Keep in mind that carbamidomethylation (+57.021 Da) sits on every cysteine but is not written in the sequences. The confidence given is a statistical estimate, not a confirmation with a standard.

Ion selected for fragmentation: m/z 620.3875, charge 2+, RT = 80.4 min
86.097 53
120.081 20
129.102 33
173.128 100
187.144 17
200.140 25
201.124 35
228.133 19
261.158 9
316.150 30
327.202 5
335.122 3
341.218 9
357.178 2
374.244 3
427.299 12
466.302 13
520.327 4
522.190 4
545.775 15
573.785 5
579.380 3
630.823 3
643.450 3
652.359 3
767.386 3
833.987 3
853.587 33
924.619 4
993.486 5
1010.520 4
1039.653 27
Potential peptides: {"TVDAPILAAIKK": "fairly confident, 90%"}
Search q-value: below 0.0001
Protein: Large ribosomal subunit protein eL6 (rpl-6, P47991)
Protein positions: 178-189
Organism: Caenorhabditis elegans
Neutral mass: 1238.760 Da
Assignments: y6 = 643.450; y8 = 853.587; y8 2+ = 427.299; y9 = 924.619; y10 = 1039.653; y10 2+ = 520.327; b2 = 201.124; b3 = 316.150; y1-H2O = 129.102; a2 = 173.128; int PILAA = 466.302; L/I immonium = 86.097

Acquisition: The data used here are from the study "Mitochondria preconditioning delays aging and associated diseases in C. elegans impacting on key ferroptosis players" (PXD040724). The sample material stems from Caenorhabditis elegans. Peptides were produced with trypsin as the protease. Tandem mass spectra were obtained on Q Exactive.